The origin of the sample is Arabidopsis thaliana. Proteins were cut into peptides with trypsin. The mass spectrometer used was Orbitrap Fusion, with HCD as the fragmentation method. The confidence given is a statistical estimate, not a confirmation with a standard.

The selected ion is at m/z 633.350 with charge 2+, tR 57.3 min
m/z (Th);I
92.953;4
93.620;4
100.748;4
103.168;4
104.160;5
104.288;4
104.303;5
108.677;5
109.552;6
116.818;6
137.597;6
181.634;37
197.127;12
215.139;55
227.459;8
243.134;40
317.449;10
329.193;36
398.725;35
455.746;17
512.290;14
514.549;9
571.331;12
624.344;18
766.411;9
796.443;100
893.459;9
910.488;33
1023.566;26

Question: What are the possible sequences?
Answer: EILNPQNKPGR [99%]

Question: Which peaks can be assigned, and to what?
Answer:
mz,ion
215.139,a2
243.134,b2
329.193,y3
398.725,y7(2+)
455.746,y8(2+)
512.290,y9(2+)
571.331,y5
624.344,p-H2O(2+)
796.443,y7
893.459,y8-NH3
910.488,y8
1023.566,y9

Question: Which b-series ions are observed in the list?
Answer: b2.

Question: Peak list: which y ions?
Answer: y3, y5, y7, y8 and y9.

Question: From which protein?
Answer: Phospho-2-dehydro-3-deoxyheptonate aldolase 2, chloroplastic (DHS2, Q00218), residues 352 to 362; it is shared, with other genes numbering 3.

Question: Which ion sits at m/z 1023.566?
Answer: You are looking at y9 at m/z 1023.566, which corresponds to the last 9 residues (LNPQNKPGR), charge 1+.